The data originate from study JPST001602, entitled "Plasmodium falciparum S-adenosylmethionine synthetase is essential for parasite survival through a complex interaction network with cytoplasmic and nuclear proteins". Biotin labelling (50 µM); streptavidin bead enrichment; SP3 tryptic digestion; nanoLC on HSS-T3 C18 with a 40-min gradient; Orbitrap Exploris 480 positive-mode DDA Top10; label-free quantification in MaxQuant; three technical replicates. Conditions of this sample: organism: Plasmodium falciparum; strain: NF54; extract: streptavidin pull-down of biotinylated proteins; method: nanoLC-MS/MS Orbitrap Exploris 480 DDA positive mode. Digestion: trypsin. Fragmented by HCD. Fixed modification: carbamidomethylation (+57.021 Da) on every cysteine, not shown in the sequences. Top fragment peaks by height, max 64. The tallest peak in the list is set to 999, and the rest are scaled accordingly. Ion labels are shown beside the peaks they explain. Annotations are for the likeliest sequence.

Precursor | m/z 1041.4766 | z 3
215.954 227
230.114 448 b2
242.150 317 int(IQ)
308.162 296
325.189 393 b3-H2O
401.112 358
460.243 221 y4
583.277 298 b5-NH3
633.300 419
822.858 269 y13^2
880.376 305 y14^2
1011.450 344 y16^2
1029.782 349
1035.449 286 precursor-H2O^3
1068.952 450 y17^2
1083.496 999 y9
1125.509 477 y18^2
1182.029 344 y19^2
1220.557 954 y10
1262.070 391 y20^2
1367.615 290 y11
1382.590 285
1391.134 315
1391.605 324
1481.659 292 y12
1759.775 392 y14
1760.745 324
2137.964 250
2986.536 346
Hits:
#1 QTIQECIIDYVDYNFHSQMYNSPTR: 99%
PTMs: only the fixed ones; Precursor neutral mass: 3121.408 Da; Order not fixed by the main ion series: Q1-T2, I3-E5, Y10-V11, S17-N21, S22-R25